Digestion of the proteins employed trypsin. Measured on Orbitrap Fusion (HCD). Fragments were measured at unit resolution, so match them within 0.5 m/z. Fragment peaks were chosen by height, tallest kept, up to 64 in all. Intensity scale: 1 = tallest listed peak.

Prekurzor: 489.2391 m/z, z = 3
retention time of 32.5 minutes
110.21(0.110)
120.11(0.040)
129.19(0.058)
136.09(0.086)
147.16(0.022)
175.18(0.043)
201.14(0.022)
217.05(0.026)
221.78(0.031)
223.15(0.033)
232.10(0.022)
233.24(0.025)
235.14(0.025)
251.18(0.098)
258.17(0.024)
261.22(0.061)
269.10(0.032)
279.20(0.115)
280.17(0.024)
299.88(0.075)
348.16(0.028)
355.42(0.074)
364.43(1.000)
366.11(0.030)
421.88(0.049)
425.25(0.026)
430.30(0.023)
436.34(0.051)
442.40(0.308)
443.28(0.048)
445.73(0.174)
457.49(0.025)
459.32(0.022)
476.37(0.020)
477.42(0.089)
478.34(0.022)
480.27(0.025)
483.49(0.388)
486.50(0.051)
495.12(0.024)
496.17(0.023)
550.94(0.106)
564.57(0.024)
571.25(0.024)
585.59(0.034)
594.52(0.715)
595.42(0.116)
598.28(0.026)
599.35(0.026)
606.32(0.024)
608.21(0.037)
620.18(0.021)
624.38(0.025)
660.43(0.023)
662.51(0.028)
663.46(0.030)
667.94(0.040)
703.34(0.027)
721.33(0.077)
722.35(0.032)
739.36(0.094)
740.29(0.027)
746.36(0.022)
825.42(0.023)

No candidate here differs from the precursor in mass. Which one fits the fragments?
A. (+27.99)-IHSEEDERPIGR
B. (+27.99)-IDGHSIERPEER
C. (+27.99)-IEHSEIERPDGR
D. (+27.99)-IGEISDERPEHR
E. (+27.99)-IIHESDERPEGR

A.

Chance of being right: 0.90
Labelled peaks: immonium H = 110.21 | y1 = 175.18 | y2 = 232.10 | a2 = 251.18 | b2-H2O = 261.22 | b2 = 279.20 | y6^2 = 364.43 | b3 = 366.11 | y7^2 = 421.88 | y4 = 442.40 | y4 13C = 443.28 | y8-H2O^2 or b4-H2O = 477.42 | parent-H2O^3 = 483.49 | y9^2 = 550.94 | y10^2 = 594.52 | y5 = 598.28 | b5-H2O = 606.32 | b5 = 624.38 | b6 = 739.36 | b6 13C = 740.29